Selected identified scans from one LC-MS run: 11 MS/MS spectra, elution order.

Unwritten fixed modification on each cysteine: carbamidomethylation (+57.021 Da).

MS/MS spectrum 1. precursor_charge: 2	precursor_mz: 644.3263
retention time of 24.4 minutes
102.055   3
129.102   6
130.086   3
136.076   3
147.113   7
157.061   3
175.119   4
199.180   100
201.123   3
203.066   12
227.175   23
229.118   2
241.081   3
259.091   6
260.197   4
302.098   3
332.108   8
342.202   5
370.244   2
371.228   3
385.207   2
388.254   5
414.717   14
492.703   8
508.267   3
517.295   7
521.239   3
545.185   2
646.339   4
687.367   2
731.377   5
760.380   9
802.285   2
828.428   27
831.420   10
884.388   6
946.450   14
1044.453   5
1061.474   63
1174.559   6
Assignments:
102.055 → imm(E)
129.102 → y1-H2O
130.086 → y1-NH3
147.113 → y1
199.180 → a2
201.123 → internal ID-CO
227.175 → b2
229.118 → internal ID
241.081 → internal EE-H2O
259.091 → internal EE
260.197 → y2
302.098 → internal DDA
342.202 → b3
370.244 → y3-H2O
371.228 → y3-NH3
388.254 → y3
517.295 → y4
646.339 → y5
760.380 → y6
831.420 → y7
946.450 → y8
1044.453 → y9-NH3
1061.474 → y9
1174.559 → y10
What it could be:
1. LIDDANEEQLK (99%)
Precursor mass error: +2.0 ppm
Protein: Troponin I (PSYICH_LOCUS2233, A0A9P0G8B0)
Observed mass: 1286.638 Da

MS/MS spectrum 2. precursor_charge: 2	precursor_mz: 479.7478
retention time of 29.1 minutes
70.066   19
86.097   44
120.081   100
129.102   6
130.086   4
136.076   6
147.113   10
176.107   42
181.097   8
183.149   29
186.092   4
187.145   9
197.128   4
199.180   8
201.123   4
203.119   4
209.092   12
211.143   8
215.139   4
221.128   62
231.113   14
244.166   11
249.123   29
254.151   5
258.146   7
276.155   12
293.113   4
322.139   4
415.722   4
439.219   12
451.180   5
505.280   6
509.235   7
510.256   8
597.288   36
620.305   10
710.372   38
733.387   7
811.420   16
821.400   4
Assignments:
86.097 → imm(L/I)
120.081 → imm(F)
129.102 → y1-H2O
130.086 → y1-NH3
136.076 → imm(Y)
147.113 → y1
187.145 → internal TI-CO
197.128 → internal TI-H2O
201.123 → internal IS
215.139 → internal TI
221.128 → a2
231.113 → b2-H2O
249.123 → b2
258.146 → y2-H2O
276.155 → y2
293.113 → internal YE
322.139 → internal SAY
439.219 → y3
451.180 → internal SAYE
510.256 → y4
597.288 → y5
710.372 → y6
811.420 → y7
What it could be:
1. FTISAYEK (99%)
Precursor mass error: +0.3 ppm
Protein: Fatty acid synthase (PSYICH_LOCUS15116, A0A9P0DBQ1)
Observed mass: 957.481 Da

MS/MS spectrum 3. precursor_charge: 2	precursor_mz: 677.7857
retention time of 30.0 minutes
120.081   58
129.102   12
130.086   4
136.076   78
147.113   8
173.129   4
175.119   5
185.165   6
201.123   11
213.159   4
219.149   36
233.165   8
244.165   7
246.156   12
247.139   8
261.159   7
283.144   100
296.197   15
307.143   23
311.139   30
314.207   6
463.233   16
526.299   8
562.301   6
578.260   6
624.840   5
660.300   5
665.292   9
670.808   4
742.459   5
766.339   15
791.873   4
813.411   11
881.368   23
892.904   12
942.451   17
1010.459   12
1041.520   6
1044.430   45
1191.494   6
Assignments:
120.081 → imm(F)
129.102 → y1-H2O
130.086 → y1-NH3
136.076 → imm(Y)
147.113 → y1
283.144 → a2
307.143 → y2
311.139 → b2
463.233 → y4
578.260 → y5
665.292 → y6
766.339 → y7
881.368 → y8
1044.430 → y9
1191.494 → y10
What it could be:
1. YFYDTSDGVCK (99%)
Precursor mass error: +1.6 ppm
Protein: Papilin (PSYICH_LOCUS11658, A0A9P0D704)
Observed mass: 1353.557 Da

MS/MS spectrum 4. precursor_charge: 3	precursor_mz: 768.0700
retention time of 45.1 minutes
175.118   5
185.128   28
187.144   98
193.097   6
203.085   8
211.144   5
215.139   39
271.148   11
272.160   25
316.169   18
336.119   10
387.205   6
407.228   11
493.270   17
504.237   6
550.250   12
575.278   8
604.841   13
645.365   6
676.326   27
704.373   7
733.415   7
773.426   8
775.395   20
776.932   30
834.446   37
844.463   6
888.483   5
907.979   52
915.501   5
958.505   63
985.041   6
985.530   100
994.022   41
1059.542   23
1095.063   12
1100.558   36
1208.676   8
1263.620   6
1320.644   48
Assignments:
175.118 → y1
185.128 → b2
203.085 → internal AM
272.160 → internal TGL
316.169 → b3
387.205 → b4
604.841 → y13++
645.365 → y6
733.415 → y15++
773.426 → y8
776.932 → y16++
834.446 → y17++
844.463 → y9
907.979 → y18++
915.501 → y10
958.505 → y19++
994.022 → y20++
1059.542 → y21++
1095.063 → y22++
1208.676 → y13
What it could be:
1. IAMATFDSTRPPVAAGATGLAQR (99%)
Precursor mass error: -0.8 ppm
Protein: Medium-chain specific acyl-CoA dehydrogenase, mitochondrial (PSYICH_LOCUS7886, A0A9P0G9H5)
Observed mass: 2301.188 Da

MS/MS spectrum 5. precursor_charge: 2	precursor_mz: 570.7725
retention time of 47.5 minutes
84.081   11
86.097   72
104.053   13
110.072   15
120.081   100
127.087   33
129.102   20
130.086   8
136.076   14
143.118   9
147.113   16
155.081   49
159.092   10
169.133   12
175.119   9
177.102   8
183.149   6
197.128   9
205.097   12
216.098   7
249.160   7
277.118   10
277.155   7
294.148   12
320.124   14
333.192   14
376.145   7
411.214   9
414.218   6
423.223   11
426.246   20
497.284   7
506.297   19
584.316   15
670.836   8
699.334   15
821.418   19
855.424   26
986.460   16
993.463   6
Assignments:
84.081 → imm(K-NH3)
86.097 → imm(L/I)
120.081 → imm(F)
129.102 → y1-H2O
130.086 → y1-NH3
136.076 → imm(Y)
147.113 → y1
159.092 → imm(W)
177.102 → a2
205.097 → b2
249.160 → internal YI-CO
277.155 → internal YI
320.124 → b3
333.192 → y2
411.214 → y6++
821.418 → y6
993.463 → y8
What it could be:
1. FGDPDYIWK (99%)
Precursor mass error: +1.5 ppm
Protein: Large ribosomal subunit protein bL32m (PSYICH_LOCUS13617, A0A9P0GJC9)
Observed mass: 1139.530 Da

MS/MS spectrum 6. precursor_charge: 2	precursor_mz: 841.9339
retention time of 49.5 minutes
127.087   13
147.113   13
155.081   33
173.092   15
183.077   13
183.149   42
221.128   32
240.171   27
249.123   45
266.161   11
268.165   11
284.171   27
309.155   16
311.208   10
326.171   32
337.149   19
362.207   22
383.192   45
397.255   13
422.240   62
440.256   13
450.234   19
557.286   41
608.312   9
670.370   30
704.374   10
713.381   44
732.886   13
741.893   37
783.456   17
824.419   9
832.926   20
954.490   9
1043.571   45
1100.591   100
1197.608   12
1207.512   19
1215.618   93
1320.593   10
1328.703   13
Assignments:
127.087 → internal GP-CO
147.113 → y1
155.081 → internal GP
173.092 → a2
183.077 → b2-H2O
266.161 → y2-H2O
268.165 → internal GPI
284.171 → y2
326.171 → internal PID
337.149 → b4-H2O
383.192 → internal GPID
397.255 → y3
450.234 → b5-H2O
557.286 → y4
608.312 → y10++
670.370 → y5
704.374 → y12-H2O++
713.381 → y12++
732.886 → y13-H2O++
741.893 → y13++
783.456 → y6
832.926 → prec-H2O++
1043.571 → y8
1100.591 → y9
1197.608 → y10-H2O
1215.618 → y10
1328.703 → y11
What it could be:
1. EAGPIDGPYLLCLHK (99%)
Precursor mass error: +2.1 ppm
Protein: Uncharacterized protein (PSYICH_LOCUS10083, A0A9P0D2S6)
Observed mass: 1681.853 Da

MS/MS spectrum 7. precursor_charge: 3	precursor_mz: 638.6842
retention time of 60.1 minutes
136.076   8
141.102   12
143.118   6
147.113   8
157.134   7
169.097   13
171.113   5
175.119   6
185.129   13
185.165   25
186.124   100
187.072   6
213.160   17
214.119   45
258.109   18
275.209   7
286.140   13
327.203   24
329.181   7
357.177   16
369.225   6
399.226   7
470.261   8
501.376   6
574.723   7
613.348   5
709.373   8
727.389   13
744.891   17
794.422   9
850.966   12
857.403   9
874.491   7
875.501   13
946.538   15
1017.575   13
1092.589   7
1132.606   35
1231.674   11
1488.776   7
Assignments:
143.118 → internal VA-CO
147.113 → y1
171.113 → internal VA
185.165 → internal VL-CO
186.124 → a2
187.072 → internal AD
213.160 → internal VL
214.119 → b2
258.109 → internal ADA
275.209 → y2
286.140 → internal VAD
327.203 → b3
357.177 → internal VADA
399.226 → internal LVAD
501.376 → y4
709.373 → y13++
744.891 → y14++
794.422 → y15++
850.966 → y16++
875.501 → y7
946.538 → y8
1017.575 → y9
1132.606 → y10
1231.674 → y11
1488.776 → y14
What it could be:
1. NVLVADAVDAACVDLLKK (99%)
Precursor mass error: +0.8 ppm
Protein: D-3-phosphoglycerate dehydrogenase (PSYICH_LOCUS5887, A0A9P0CTQ6)
Observed mass: 1913.031 Da

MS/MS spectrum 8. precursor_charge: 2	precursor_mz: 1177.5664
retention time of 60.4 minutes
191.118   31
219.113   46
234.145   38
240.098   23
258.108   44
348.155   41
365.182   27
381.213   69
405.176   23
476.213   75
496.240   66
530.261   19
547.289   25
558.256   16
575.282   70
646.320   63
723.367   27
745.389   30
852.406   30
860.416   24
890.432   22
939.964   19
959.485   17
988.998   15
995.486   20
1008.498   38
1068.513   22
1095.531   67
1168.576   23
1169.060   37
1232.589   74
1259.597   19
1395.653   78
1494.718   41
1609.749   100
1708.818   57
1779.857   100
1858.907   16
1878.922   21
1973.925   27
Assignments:
191.118 → a2
219.113 → b2
234.145 → y2
240.098 → internal EQ-H2O
258.108 → internal EQ
348.155 → b3
381.213 → y3
405.176 → internal FEQ
476.213 → b4
496.240 → y4
547.289 → a5
558.256 → b5-NH3
575.282 → b5
646.320 → b6
723.367 → y6
745.389 → b7
852.406 → y7
860.416 → b8
890.432 → y16++
939.964 → y17++
959.485 → b9
995.486 → y18-NH3++
1008.498 → y9
1068.513 → y19++
1095.531 → y10
1169.060 → prec-NH3++
1232.589 → y11
1259.597 → b11
1395.653 → y12
1494.718 → y13
1609.749 → y14
1708.818 → y15
1779.857 → y16
1858.907 → b17
1878.922 → y17
1973.925 → b18
What it could be:
1. AFEQVAVDVYHSGVENIDFSK (99%)
Precursor mass error: -1.9 ppm
Protein: Serpin domain-containing protein (PSYICH_LOCUS8965, A0A9P0GFL0)
Observed mass: 2353.118 Da

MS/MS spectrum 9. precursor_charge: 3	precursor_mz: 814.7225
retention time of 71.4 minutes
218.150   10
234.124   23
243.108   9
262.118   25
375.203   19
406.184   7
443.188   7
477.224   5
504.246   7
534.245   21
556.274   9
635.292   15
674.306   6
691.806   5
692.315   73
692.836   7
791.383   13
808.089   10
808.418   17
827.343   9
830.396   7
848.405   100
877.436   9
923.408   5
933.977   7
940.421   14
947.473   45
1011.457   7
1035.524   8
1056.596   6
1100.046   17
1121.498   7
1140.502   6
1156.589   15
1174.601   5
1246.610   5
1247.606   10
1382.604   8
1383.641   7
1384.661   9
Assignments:
234.124 → a2
243.108 → internal QN
262.118 → b2
375.203 → b3
406.184 → y3
443.188 → internal AEQN
477.224 → y4
504.246 → b4
534.245 → y5
635.292 → y6
674.306 → y7-H2O
692.315 → y7
791.383 → y8
808.418 → y16++
827.343 → b6
830.396 → y9-H2O
848.405 → y9
940.421 → b7
947.473 → y10
1011.457 → b8
1140.502 → b9
1156.589 → y12-H2O
1174.601 → y12
1382.604 → b11
What it could be:
1. NFIECYIAEQNLVGVGTGAACR (99%)
Precursor mass error: -0.4 ppm
Protein: transketolase (PSYICH_LOCUS14143, A0A9P0DD90)
Observed mass: 2441.146 Da

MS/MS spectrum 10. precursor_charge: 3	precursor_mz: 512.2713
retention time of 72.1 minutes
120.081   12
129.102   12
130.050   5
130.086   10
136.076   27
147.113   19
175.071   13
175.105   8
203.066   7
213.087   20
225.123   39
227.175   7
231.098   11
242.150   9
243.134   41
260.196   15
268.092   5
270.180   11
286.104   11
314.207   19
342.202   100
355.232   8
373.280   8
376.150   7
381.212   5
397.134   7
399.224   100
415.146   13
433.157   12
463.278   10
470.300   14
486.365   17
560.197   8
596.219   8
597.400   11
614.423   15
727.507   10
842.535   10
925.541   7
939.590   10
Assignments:
129.102 → y1-H2O
130.086 → y1-NH3
136.076 → imm(Y)
147.113 → y1
175.071 → a2
203.066 → b2
260.196 → y2
286.104 → b3-H2O
355.232 → internal IQL
373.280 → y3
376.150 → internal YPD
415.146 → b4-H2O
433.157 → b4
470.300 → y8++
486.365 → y4
596.219 → b5
597.400 → y5-NH3
614.423 → y5
727.507 → y6
842.535 → y7
939.590 → y8
What it could be:
1. DSTEYPDIQLLIK (99%)
Precursor mass error: -0.4 ppm
Protein: Glucose-methanol-choline oxidoreductase N-terminal domain-containing protein (PSYICH_LOCUS8376, A0A9P0CWK8)
Observed mass: 1533.792 Da

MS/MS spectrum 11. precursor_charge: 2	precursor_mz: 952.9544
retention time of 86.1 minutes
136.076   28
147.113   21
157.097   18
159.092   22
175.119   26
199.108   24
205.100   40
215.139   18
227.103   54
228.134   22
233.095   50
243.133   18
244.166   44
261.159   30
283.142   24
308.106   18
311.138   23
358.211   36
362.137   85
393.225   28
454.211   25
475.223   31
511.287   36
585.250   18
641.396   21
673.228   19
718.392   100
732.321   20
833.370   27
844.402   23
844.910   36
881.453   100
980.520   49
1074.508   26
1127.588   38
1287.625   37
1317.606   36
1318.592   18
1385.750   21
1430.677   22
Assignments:
147.113 → y1
205.100 → a2
233.095 → b2
362.137 → b3
454.211 → y3
475.223 → b4
585.250 → y4
732.321 → y5
833.370 → y6
1074.508 → y8
1317.606 → y10
1430.677 → y11
What it could be:
1. TMEILNELQTFMCFK (99%)
Precursor mass error: +3.2 ppm
Protein: 27 kDa hemolymph protein (PSYICH_LOCUS15510, A0A9P0DDS2)
Observed mass: 1903.894 Da

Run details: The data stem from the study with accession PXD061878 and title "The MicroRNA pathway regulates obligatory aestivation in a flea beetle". The sample derives from Psylliodes chrysocephalus. Sample conditions: material: whole body, adult females (pool of 4). Protease for the digest: trypsin. Tandem mass spectra were obtained on Q Exactive by means of HCD fragmentation.